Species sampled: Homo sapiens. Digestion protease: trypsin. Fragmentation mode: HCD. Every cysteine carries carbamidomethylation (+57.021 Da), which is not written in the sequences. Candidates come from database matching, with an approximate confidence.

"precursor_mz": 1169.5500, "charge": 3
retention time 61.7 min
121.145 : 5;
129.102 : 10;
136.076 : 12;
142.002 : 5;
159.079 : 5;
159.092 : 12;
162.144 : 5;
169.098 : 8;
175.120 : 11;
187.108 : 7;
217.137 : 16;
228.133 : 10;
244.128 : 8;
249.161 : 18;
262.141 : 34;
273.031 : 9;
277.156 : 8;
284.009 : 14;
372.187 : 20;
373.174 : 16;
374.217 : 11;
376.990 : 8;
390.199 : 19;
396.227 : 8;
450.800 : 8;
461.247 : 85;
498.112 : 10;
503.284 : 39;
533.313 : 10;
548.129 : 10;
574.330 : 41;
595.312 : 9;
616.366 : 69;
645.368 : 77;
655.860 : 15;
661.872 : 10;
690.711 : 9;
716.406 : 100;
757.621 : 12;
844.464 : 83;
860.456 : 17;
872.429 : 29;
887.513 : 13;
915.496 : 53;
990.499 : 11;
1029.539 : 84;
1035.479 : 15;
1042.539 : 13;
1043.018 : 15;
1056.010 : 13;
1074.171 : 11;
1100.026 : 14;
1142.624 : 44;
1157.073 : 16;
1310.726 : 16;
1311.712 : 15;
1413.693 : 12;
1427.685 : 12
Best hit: (+43.01)-KIYCVACQELDSDVDKDNPALNAQAALSQAR [good]
Modifications: carbamylation on the N-terminus | Calculated mass: 3505.6566 Da | Mass error: -8.1 ppm | Intensity explained: 58% | Bonds covered: 13 of 30 | From protein: Protein ZNRD2 (ZNRD2, O60232) | Position in protein: 67-97 | Precursor neutral mass: 3505.628 Da
Peaks accounted for:
ion	m/z
y1	175.120
y3	374.217
y4	461.247
y5	574.330
y6	645.368
y7	716.406
y8	844.464
y9	915.496
y10	1029.539
y11	1142.624
y13	1310.726
y13 2+	655.860
y20 2+	1042.539
y21 2+	1100.026
y19-NH3 2+	990.499
internal PA	169.098
internal LN	228.133
internal DK	244.128
internal IY-CO	249.161
internal IY	277.156
internal NPAL	396.227
Y immonium	136.076